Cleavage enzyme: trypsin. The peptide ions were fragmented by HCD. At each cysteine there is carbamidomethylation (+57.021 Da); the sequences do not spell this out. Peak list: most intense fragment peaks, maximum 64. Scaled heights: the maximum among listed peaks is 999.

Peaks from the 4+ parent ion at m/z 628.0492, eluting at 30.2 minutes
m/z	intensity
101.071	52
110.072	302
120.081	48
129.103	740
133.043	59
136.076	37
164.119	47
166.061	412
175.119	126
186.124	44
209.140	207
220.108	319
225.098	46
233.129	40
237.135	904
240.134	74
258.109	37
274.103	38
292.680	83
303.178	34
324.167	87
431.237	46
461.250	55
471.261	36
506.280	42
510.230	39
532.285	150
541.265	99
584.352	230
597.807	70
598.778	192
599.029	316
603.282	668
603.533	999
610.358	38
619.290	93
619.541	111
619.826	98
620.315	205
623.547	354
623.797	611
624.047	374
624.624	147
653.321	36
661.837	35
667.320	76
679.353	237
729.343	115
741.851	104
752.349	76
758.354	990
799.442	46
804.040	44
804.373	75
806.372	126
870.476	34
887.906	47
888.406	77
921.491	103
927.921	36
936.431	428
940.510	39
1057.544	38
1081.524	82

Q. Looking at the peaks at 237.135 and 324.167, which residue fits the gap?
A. The residue matching the gap of 87.032 is serine (S), residue mass 87.032.

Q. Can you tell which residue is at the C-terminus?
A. R, that is, arginine.

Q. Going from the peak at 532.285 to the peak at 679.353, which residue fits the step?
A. gap=147.068; residue=phenylalanine (F); residue mass=147.068

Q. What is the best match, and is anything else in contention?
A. {"VHSGEKPYECQLCGGKFTQQR": 0.99}

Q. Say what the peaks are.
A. imm. Q (101.071), imm. H (110.072), imm. F (120.081), imm. C(cam) (133.043), imm. Y (136.076), y(1) (175.119), int GK (186.124), a(2) (209.140), int HS (225.098), b(2) (237.135), int SGE (274.103), y(2) (303.178), b(3) (324.167), y(3) (431.237), y(8)(2+) (461.250), b(5) (510.230), y(4) (532.285), y(9)(2+) (541.265), y(10)(2+) (597.807), y(20)(4+) (603.282), y(20)(4+) iso1 (603.533), b(6)-H2O (620.315), prec-H2O(4+) (623.547), prec-NH3(4+) (623.797), prec-NH3(4+) iso1 (624.047), y(15)(3+) (624.624), y(11)-NH3(2+) (653.321), y(11)(2+) (661.837), y(16)(3+) (667.320), y(5) (679.353), y(18)(3+) (729.343), y(12)(2+) (741.851), y(19)(3+) (758.354), y(20)(3+) (804.040), y(20)(3+) iso1 (804.373), y(13)(2+) (806.372), y(14)(2+) (887.906), y(14)(2+) iso1 (888.406), y(8) (921.491), y(15)-NH3(2+) (927.921), y(15)(2+) (936.431), y(9) (1081.524)